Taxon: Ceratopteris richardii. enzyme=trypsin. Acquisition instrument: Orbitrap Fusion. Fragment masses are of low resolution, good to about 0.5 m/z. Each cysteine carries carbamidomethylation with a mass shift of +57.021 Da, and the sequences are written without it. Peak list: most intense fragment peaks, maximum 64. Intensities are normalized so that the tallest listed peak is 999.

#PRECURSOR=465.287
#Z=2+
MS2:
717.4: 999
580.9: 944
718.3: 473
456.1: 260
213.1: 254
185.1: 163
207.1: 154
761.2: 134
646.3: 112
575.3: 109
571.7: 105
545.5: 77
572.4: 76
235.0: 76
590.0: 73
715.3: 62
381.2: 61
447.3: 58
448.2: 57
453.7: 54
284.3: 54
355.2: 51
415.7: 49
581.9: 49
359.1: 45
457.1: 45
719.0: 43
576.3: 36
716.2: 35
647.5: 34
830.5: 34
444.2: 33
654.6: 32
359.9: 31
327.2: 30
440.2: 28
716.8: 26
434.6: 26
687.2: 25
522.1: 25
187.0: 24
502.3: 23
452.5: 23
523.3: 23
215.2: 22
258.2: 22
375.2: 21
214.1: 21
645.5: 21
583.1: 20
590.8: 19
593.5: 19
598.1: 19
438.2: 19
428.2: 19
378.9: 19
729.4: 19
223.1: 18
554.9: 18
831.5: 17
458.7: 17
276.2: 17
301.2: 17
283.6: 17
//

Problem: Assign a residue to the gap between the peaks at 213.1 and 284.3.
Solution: Difference 71.2, in line with alanine (A) (residue mass 71.0).

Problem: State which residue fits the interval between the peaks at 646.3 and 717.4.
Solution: The residue matching the gap of 71.1 is alanine (A), residue mass 71.0.

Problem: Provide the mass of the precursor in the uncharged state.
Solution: Take the m/z, subtract 1.00728, multiply what remains by 2, and you get 928.559 Da.

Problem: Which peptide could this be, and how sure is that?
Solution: VLAAISVEK (prob. 99%)

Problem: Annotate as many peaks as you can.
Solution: 375.2: y3, 575.3: y5, 646.3: y6, 717.4: y7, 359.1: y7²⁺, 830.5: y8, 415.7: y8²⁺, 213.1: b2, 284.3: b3, 355.2: b4, 444.2: y4-H2O, 185.1: a2, 327.2: a4, 456.1: p-H2O²⁺, 576.3: y5 13C, 647.5: y6 13C, 718.3: y7 13C, 831.5: y8 13C